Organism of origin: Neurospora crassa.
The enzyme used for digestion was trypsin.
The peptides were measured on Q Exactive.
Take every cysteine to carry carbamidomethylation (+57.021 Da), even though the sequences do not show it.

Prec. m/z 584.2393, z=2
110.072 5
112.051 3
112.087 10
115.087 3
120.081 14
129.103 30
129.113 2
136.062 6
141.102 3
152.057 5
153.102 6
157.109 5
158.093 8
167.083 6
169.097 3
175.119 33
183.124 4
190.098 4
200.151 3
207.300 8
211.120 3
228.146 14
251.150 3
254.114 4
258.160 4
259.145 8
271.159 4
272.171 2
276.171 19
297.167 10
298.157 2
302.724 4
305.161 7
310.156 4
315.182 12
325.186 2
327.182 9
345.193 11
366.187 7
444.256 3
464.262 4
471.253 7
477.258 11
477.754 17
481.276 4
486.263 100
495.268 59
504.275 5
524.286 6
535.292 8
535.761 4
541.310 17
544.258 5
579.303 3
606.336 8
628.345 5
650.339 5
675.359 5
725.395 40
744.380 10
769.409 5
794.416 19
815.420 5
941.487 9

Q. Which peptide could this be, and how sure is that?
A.
1) RAS(ph)S(ph)AAAAFR | 99%

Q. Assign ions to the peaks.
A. 175.12 y1; 120.08 F immonium; 228.15 b2; 297.17 b3-H3PO4; 112.09 R-NH3 immonium; 158.09 y1-NH3; 606.34 y6; 305.16 y2-NH3; 675.36 y7-H3PO4; 157.11 y1-H2O; 464.26 y4; 200.15 a2; 211.12 b2-NH3; 129.11 a1

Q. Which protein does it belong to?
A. Uncharacterized protein (NCU02809, Q7SEK5), residues 559 to 568.

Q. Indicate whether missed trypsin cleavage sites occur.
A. 1; cleavage was missed after R1.